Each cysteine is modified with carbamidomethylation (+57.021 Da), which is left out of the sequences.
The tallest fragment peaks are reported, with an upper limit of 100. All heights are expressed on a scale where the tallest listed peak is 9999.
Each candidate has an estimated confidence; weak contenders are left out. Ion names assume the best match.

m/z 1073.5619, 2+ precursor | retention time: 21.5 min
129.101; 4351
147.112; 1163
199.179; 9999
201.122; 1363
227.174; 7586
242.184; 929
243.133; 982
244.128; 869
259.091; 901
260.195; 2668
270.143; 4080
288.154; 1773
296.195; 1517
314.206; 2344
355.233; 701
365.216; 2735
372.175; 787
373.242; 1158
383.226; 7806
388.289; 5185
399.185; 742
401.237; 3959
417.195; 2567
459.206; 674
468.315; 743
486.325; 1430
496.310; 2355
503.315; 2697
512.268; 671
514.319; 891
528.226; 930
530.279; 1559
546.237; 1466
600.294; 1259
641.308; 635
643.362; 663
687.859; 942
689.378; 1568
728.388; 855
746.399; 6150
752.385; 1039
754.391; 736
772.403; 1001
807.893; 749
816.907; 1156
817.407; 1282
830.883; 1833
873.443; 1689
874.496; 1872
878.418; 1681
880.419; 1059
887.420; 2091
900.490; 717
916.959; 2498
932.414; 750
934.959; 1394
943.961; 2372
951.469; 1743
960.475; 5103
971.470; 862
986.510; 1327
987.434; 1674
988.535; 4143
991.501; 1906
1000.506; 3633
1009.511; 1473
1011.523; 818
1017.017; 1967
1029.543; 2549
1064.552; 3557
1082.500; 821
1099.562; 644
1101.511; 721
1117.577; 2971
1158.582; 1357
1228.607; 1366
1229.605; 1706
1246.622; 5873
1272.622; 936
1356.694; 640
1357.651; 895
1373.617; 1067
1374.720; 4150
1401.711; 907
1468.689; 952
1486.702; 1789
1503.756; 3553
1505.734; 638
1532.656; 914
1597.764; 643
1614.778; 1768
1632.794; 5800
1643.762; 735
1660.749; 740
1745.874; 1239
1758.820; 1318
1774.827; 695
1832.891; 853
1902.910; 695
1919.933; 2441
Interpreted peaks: y1 at 147.11; y2 at 260.20; y3 at 388.29; y4 at 503.32; y6 at 689.38; y7 at 746.40; y8 at 874.50; y9 at 988.54; y10 at 1117.58; y11 at 1246.62; y12 at 1374.72; y12++ at 687.86; y13 at 1503.76; y13++ at 752.39; y14 at 1632.79; y14++ at 816.91; y15 at 1745.87; y15++ at 873.44; y16++ at 916.96; y17 at 1919.93; y17++ at 960.48; y18++ at 1017.02; b2 at 227.17; b3 at 314.21; b4 at 401.24; b5 at 514.32; b6 at 643.36; b7 at 772.40; b8 at 900.49; b9 at 1029.54; b10 at 1158.58; b11 at 1272.62; b16 at 1758.82; b17++ at 943.96; b18++ at 1000.51; y1-H2O at 129.10; y2-H2O at 242.18; y7-H2O at 728.39; y10-H2O at 1099.56; y11-H2O at 1228.61; y12-H2O at 1356.69; y14-H2O at 1614.78; y14-H2O++ at 807.89; y17-NH3 at 1902.91; y17-H2O++ at 951.47; b3-H2O at 296.20; b4-H2O at 383.23; b5-H2O at 496.31; b7-H2O at 754.39; b9-H2O at 1011.52; b17-H2O++ at 934.96; b18-H2O++ at 991.50; a2 at 199.18; a4 at 373.24; a5 at 486.33; p-H2O++ at 1064.55; internal-IS at 201.12; internal-IE at 243.13; internal-DK at 244.13; internal-EQ[+0.9840] at 259.09; internal-ISS-H2O at 270.14; internal-ISS at 288.15; internal-IEQ[+0.9840] at 372.18; internal-SSIE at 417.20; internal-SIEQ[+0.9840] at 459.21; y14++ M+1 at 817.41; y11-H2O M+1 at 1229.61
Call: IISSIEQ[+0.9840]KEENKGGEDKLK
Match probability: 99%
Mods: deamidation on Q7
Monoisotopic mass: 2145.1165 Da
Precursor error: -3.4 ppm
Share of listed intensity explained: 81%
Source protein: 14-3-3 protein epsilon (YWHAE, P62258)
Measured neutral mass: 2145.109 Da
Residues whose order the peaks leave open: G14-E15

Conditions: Sample: Homo sapiens. Sample details: clinical group: histologically normal; time: fetal; material: testis; extract: basic reversed-phase peptide fractionation; method: basic reversed-phase fractionation, LTQ Orbitrap Elite; fraction: 24. Proteolytic enzyme: trypsin. The experiment used HCD for fragmentation.